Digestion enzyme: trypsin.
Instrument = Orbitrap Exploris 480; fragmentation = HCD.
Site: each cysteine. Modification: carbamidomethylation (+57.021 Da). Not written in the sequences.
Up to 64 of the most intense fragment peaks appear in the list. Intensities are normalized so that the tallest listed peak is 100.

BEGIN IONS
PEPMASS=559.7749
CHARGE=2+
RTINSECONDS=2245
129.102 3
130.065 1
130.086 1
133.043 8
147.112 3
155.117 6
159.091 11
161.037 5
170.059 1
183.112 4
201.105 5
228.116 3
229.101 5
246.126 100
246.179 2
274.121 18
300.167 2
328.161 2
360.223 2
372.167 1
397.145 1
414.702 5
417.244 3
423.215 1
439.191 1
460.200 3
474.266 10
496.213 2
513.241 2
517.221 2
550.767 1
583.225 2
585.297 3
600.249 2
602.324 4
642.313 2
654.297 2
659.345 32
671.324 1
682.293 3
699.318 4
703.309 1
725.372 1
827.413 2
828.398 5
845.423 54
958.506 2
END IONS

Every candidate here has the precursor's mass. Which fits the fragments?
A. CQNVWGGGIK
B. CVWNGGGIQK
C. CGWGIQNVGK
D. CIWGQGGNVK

The answer is D. Ion matches (b and y): 2 for A, 2 for B, 3 for C and 13 for D.

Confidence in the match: 0.99
Fragment ions: 129.102 y1-H2O; 130.086 y1-NH3; 133.043 a1; 147.112 y1; 159.091 immonium W; 246.126 a2; 246.179 y2; 274.121 b2; 328.161 GGNV internal; 360.223 y3; 372.167 WGQ internal; 414.702 y8-NH3^2; 417.244 y4; 423.215 y8^2; 460.200 b3; 474.266 y5; 517.221 b4; 550.767 precursor-H2O^2; 585.297 y6-NH3; 602.324 y6; 642.313 y7-NH3; 659.345 y7; 828.398 y8-NH3; 845.423 y8; 958.506 y9